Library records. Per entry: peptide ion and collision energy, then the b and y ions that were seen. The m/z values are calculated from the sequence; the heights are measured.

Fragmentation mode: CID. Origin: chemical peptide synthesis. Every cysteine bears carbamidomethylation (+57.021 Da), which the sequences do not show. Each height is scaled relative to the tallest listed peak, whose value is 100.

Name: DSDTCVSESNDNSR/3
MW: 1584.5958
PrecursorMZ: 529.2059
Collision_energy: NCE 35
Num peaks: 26
175.119 7 y1
203.066 7 b2
246.114 3 y4++
262.151 6 y2
303.136 20 y5++
318.093 2 b3
346.652 50 y6++
376.194 33 y3
411.173 20 y7++
419.141 6 b4
454.689 100 y8++
491.221 81 y4
504.223 22 y9++
579.172 15 b5
584.238 3 y10++
605.264 61 y5
678.240 49 b6
692.276 54 y12++
692.296 54 y6
735.792 1 y13++
765.272 5 b7
821.338 9 y7
894.315 14 b8
908.370 3 y8
981.347 4 b9
1007.439 1 y9

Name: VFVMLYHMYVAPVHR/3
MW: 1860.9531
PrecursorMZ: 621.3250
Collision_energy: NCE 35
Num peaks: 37
175.119 1 y1
247.144 10 b2
254.653 3 y4++
290.172 4 y5++
312.178 1 y2
339.706 1 y6++
346.213 4 b3
411.246 2 y3
421.238 1 y7++
477.253 3 b4
486.758 2 y8++
508.299 22 y4
511.254 1 b8++
555.287 6 y9++
579.336 16 y5
590.337 5 b5
592.785 4 b9++
636.819 12 y10++
642.319 7 b10++
677.838 3 b11++
678.405 9 y6
693.361 11 y11++
726.364 1 b12++
753.400 2 b6
758.881 43 y12++
775.899 1 b13++
808.415 100 y13++
841.468 1 y7
844.428 2 b14++
881.950 11 y14++
890.459 1 b7
972.508 1 y8
1021.500 2 b8
1109.567 1 y9
1184.563 3 b9
1283.632 2 b10
1354.669 1 b11

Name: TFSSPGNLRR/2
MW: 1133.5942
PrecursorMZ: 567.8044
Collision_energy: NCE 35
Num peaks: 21
175.119 6 y1
249.123 12 b2
308.188 1 y5++
331.220 1 y2
336.155 3 b3
356.714 16 y6++
400.230 8 y7++
443.746 14 y8++
444.304 14 y3
480.749 2 b9++
517.281 7 y9++
520.240 4 b5
558.347 100 y4
577.262 1 b6
615.369 3 y5
691.305 2 b7
712.421 11 y6
799.453 2 y7
804.389 1 b8
886.485 5 y8
960.490 16 b9

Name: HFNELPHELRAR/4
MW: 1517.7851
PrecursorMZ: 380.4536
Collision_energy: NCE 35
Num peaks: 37
134.757 1 y3+++
143.071 1 b2++
175.119 1 y1
215.466 1 y5+++
246.156 1 y2
258.174 16 y4++
261.152 2 y6+++
264.614 3 b4++
285.135 4 b2
292.477 1 b7+++
293.503 22 y7+++
321.156 1 b5++
322.696 2 y5++
331.198 10 y8+++
374.212 4 y9+++
391.225 9 y6++
399.178 3 b3
402.257 1 y3
412.227 1 y10+++
425.219 1 b10+++
438.212 2 b7++
439.751 100 y7++
461.249 3 y11+++
496.293 5 y8++
502.733 10 b8++
515.341 1 y4
528.220 41 b4
559.275 1 b9++
560.815 2 y9++
617.836 1 y10++
637.325 1 b10++
641.304 4 b5
644.384 1 y5
691.370 1 y11++
738.357 1 b6
781.443 1 y6
875.416 1 b7